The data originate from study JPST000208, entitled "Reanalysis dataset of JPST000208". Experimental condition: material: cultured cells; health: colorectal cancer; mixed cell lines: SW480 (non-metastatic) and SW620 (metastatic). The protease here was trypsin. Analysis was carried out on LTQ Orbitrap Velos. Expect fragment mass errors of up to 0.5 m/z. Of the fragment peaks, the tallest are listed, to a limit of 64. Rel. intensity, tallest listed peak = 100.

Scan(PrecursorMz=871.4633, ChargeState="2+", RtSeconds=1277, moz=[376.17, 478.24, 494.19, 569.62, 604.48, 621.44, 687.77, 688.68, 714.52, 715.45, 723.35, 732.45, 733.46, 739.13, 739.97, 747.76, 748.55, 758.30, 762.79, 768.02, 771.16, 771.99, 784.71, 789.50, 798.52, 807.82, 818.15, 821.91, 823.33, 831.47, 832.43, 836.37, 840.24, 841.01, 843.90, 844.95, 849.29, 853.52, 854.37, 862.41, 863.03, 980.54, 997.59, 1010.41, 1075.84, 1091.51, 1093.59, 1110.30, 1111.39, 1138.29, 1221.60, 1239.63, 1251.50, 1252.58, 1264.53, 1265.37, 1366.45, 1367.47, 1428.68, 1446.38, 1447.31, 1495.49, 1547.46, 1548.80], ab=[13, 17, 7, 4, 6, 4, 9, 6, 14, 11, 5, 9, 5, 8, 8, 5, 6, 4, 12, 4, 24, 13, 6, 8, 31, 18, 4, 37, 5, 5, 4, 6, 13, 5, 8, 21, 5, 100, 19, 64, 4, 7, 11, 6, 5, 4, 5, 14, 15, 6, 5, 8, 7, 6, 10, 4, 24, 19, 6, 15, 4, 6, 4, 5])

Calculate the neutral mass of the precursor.
1740.912 Da, i.e. (m/z − 1.00728) × 2.

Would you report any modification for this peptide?
Modifications to report: none.

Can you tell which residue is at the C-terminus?
Residue: lysine (K).

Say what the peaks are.
376.17 is y3 | 604.48 is y5 | 714.52 is y12^2 | 732.45 is y6 | 733.46 is y6+i | 771.16 is y13^2 | 798.52 is b14^2 | 821.91 is y14^2 | 862.41 is p-H2O^2 | 980.54 is y8-NH3 | 997.59 is y8 | 1010.41 is b9 | 1093.59 is y9-NH3 | 1110.30 is y9 or a10 | 1138.29 is b10 | 1221.60 is y10-H2O | 1239.63 is y10 | 1251.50 is b11 | 1252.58 is b11+i | 1366.45 is b12 | 1367.47 is b12+i

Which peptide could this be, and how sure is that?
VTNSTELQHQLDKTK
Match probability: 0.99
Other possibilities: n/a

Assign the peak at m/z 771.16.
At m/z 771.16 the ion is y13^2, which denotes the last 13 residues (NSTELQHQLDKTK), charge 2+.